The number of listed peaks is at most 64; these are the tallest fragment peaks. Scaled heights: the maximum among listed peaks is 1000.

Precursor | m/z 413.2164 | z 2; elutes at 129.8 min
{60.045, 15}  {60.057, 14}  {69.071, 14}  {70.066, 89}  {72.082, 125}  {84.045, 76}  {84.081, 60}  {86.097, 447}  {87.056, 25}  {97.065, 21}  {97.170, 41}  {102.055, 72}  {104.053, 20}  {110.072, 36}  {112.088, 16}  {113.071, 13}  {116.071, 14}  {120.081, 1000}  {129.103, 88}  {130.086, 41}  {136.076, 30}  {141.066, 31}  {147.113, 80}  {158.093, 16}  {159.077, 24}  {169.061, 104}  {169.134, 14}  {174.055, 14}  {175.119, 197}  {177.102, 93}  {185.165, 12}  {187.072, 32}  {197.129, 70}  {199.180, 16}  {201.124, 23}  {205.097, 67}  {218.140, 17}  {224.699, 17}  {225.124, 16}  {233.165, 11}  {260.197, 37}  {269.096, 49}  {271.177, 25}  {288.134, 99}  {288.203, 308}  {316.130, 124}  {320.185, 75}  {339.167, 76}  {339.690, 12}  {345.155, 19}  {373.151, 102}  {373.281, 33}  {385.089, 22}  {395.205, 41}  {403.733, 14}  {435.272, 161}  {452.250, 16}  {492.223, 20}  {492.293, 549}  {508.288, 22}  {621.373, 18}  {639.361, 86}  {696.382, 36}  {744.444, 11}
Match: EGFGFLR
How sure: almost certain, 99%
Mods: none
Calculated mass: 824.4181 Da
Mass error: +0.2 ppm
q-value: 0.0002
Measured neutral mass: 824.418 Da
Order taken from the database: none
Peaks accounted for:
{60.045, 15} [n/a]  {60.057, 14} [n/a]  {69.071, 14} [n/a]  {70.066, 89} [n/a]  {72.082, 125} [n/a]  {84.045, 76} [Imm-E-H2O]  {84.081, 60} [n/a]  {86.097, 447} [Imm-L/I]  {87.056, 25} [n/a]  {97.065, 21} [n/a]  {97.170, 41} [n/a]  {102.055, 72} [a1]  {104.053, 20} [n/a]  {110.072, 36} [n/a]  {112.088, 16} [Imm-R-NH3]  {113.071, 13} [n/a]  {116.071, 14} [n/a]  {120.081, 1000} [Imm-F]  {129.103, 88} [n/a]  {130.086, 41} [n/a]  {136.076, 30} [n/a]  {141.066, 31} [n/a]  {147.113, 80} [n/a]  {158.093, 16} [y1-NH3]  {159.077, 24} [a2]  {169.061, 104} [b2-H2O]  {169.134, 14} [n/a]  {174.055, 14} [n/a]  {175.119, 197} [y1]  {177.102, 93} [int GF-CO]  {185.165, 12} [n/a]  {187.072, 32} [b2]  {197.129, 70} [n/a]  {199.180, 16} [n/a]  {201.124, 23} [n/a]  {205.097, 67} [int GF]  {218.140, 17} [n/a]  {224.699, 17} [n/a]  {225.124, 16} [n/a]  {233.165, 11} [n/a]  {260.197, 37} [n/a]  {269.096, 49} [n/a]  {271.177, 25} [y2-NH3]  {288.134, 99} [n/a]  {288.203, 308} [y2]  {316.130, 124} [b3-H2O]  {320.185, 75} [y5(2+)]  {339.167, 76} [n/a]  {339.690, 12} [n/a]  {345.155, 19} [n/a]  {373.151, 102} [b4-H2O]  {373.281, 33} [n/a]  {385.089, 22} [n/a]  {395.205, 41} [n/a]  {403.733, 14} [n/a]  {435.272, 161} [y3]  {452.250, 16} [n/a]  {492.223, 20} [n/a]  {492.293, 549} [y4]  {508.288, 22} [n/a]  {621.373, 18} [n/a]  {639.361, 86} [y5]  {696.382, 36} [y6]  {744.444, 11} [n/a]

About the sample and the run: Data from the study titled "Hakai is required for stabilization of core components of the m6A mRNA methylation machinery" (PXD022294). The sample derives from Drosophila melanogaster. Digested with trypsin. Acquisition: HCD on Q Exactive Plus.